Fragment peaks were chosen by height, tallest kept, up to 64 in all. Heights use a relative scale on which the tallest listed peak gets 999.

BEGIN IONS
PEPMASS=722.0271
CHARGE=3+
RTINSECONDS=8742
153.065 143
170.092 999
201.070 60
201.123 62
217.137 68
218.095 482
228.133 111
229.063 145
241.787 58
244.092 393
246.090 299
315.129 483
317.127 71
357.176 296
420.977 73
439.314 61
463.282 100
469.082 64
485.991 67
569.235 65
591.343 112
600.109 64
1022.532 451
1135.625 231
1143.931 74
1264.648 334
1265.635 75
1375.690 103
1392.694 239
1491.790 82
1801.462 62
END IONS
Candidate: NMADQIVQEICSQIQSTKK 99%
PTMs: none | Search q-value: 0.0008 | Protein: Transketolase (TKT, A0ABI7YVR3) | Residues whose order the peaks leave open: N1-M2, D4-I6, C11-I14, S16-K19
Explained peaks: 218.095 -> a(2), 228.133 -> VQ internal, 229.063 -> b(2)-NH3, 244.092 -> DQ internal, 246.090 -> b(2), 315.129 -> ADQ internal, 317.127 -> b(3), 357.176 -> DQI internal, 463.282 -> y(4), 591.343 -> y(5), 1022.532 -> y(9), 1135.625 -> y(10), 1264.648 -> y(11), 1375.690 -> y(12)-NH3, 1392.694 -> y(12), 1491.790 -> y(13)

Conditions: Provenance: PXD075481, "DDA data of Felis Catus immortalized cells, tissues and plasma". organism=Felis catus. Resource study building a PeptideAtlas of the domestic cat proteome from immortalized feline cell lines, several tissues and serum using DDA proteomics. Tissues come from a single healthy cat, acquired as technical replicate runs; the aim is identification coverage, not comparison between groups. Recorded for this sample: material: brain tissue; health: healthy. Protein digestion was performed with trypsin. Instrument and fragmentation method: Q Exactive HF, HCD.